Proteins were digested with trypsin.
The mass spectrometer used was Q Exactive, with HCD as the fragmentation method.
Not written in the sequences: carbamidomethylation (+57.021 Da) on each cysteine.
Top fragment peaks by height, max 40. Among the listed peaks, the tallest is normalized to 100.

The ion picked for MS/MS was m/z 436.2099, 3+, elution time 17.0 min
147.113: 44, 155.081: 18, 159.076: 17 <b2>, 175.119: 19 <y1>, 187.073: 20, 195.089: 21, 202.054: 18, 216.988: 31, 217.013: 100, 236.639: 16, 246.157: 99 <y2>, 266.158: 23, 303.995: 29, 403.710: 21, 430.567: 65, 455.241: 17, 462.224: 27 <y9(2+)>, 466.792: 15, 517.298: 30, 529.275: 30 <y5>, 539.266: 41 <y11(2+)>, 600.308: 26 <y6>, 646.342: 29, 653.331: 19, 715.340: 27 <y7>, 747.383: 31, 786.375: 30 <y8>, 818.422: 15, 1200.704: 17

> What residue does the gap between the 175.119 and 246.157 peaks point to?
The difference is 71.038, which corresponds to alanine (A), residue mass 71.037.

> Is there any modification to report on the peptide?
No modification to report.

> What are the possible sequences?
ASAPGHADAPADAR (prob. 99%)

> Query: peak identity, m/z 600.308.
That peak, m/z 600.308, is y6: the last 6 residues (APADAR), charge 1+.

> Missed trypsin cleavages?
The peptide contains none.